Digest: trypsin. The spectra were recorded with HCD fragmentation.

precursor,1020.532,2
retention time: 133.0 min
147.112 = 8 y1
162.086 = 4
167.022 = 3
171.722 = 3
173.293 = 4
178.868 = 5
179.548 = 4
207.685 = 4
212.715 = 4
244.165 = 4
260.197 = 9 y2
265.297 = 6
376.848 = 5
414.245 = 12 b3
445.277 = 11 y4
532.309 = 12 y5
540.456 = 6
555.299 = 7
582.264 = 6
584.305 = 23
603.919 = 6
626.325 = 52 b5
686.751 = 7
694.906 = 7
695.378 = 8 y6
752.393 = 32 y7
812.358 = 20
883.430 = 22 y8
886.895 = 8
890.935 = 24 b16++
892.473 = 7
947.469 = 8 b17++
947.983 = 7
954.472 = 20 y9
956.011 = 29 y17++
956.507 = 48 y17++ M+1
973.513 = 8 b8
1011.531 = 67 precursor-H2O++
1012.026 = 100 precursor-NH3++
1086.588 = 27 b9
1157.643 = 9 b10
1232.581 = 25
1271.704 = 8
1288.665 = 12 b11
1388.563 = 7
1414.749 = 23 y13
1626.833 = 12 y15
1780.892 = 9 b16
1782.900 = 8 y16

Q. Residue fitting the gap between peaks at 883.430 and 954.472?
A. The spacing comes out at 71.042. That corresponds to alanine (A), residue mass 71.037.

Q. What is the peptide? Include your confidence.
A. EKRPDLYALAMGYSGQLK 99%

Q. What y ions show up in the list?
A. y1, y2, y4, y5, y6, y7, y8, y9, y13, y15, y16 and y17.